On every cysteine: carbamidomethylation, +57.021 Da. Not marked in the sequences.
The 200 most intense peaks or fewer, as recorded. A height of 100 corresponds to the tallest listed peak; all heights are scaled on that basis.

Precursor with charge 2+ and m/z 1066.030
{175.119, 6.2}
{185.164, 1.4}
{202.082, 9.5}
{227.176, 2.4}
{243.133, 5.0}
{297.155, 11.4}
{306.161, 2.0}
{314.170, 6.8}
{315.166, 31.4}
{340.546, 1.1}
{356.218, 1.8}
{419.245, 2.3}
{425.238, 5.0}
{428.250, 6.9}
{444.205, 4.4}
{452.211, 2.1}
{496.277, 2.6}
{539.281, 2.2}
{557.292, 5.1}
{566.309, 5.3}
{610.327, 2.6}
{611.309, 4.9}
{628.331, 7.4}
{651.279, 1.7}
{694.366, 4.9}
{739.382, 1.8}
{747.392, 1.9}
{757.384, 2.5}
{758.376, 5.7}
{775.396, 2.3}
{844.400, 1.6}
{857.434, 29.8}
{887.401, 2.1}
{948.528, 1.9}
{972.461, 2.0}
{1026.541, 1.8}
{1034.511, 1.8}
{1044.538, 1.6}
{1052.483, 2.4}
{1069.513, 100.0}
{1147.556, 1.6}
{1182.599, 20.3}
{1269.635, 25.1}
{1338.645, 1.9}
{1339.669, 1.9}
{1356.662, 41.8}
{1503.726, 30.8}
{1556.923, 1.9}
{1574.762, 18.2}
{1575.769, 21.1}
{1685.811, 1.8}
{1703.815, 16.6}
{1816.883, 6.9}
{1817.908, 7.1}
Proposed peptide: NSILEAFSSLPDYQFLMR (prob. 99%)
Matched intensity: 91%
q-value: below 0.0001
Taxon: Caenorhabditis elegans
Stretches of unproven order: N1-S2
Fragment ions: 175.119 [y1+], 202.082 [b2+], 227.176 [int(IL)], 243.133 [int(LE)], 297.155 [b3-H2O+], 306.161 [y2+], 314.170 [int(LEA)], 315.166 [b3+], 356.218 [int(ILE)], 419.245 [y3+], 428.250 [b4+], 539.281 [b5-H2O+], 557.292 [b5+], 566.309 [y4+], 610.327 [b6-H2O+], 611.309 [b6-NH3+], 628.331 [b6+], 651.279 [int(PDYQF)], 694.366 [y5+], 757.384 [b7-H2O+], 758.376 [b7-NH3+], 775.396 [b7+], 857.434 [y6+], 972.461 [y7+], 1044.538 [b10-H2O+], 1052.483 [y8-NH3+], 1069.513 [y8+], 1182.599 [y9+], 1269.635 [y10+], 1338.645 [y11-H2O+], 1356.662 [y11+], 1503.726 [y12+], 1574.762 [y13+], 1575.769 [y13+ isotope], 1685.811 [y14-H2O+], 1703.815 [y14+], 1816.883 [y15+]

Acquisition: The biological material was derived from Caenorhabditis elegans. The sample: material: whole worms; extract: tryptic digest of worm lysate. Digestion enzyme: trypsin. Tandem mass spectra were obtained on Q Exactive.